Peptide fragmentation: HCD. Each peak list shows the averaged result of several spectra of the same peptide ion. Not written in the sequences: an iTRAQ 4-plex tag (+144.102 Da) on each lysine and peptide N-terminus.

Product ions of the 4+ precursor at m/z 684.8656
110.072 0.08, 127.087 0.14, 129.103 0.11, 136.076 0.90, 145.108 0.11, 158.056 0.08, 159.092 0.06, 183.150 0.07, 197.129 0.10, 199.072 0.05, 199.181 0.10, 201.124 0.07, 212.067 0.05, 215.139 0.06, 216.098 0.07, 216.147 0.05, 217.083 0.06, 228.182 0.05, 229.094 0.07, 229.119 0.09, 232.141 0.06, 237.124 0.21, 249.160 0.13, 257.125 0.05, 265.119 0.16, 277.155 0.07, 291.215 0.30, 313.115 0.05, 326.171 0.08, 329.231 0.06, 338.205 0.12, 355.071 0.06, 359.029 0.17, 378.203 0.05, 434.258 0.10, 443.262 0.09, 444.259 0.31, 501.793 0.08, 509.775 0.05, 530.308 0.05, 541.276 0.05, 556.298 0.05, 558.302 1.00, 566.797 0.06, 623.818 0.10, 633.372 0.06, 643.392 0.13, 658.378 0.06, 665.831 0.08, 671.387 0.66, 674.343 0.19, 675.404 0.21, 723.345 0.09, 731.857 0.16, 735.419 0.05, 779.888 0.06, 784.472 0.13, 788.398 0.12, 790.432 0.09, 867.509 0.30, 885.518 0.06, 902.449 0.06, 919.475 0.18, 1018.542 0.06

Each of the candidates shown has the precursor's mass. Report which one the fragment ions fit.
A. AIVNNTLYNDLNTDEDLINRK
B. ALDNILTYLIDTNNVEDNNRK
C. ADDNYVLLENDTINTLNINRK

B
b and y ions matched in the spectrum: 3 for A, 20 for B and 4 for C.

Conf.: 0.99
Interpreted peaks: Y immonium at 136.076 | tag ion at 145.108 | internal LT-H2O at 197.129 | internal DT-H2O at 199.072 | internal LD-CO at 201.124 | internal LT at 215.139 | internal TN at 216.098 | b1 at 216.147 | internal DT at 217.083 | internal NN at 229.094 | internal LD at 229.119 | internal TY-CO at 237.124 | internal YL-CO at 249.160 | internal TY at 265.119 | internal YL at 277.155 | y1 at 291.215 | b2 at 329.231 | y4++ at 338.205 | y8+++ at 378.203 | b3 at 444.259 | y7++ at 509.775 | a4 at 530.308 | b4-NH3 at 541.276 | b4 at 558.302 | y8++ at 566.797 | y9++ at 623.818 | a5 at 643.392 | y4-NH3 at 658.378 | y10-NH3++ at 665.831 | b5 at 671.387 | y10++ at 674.343 | y4 at 675.404 | y11-NH3++ at 723.345 | y11++ at 731.857 | y12-NH3++ at 779.888 | b6 at 784.472 | y12++ at 788.398 | y5 at 790.432 | b7-H2O at 867.509 | b7 at 885.518 | y6-NH3 at 902.449 | y6 at 919.475 | y7 at 1018.542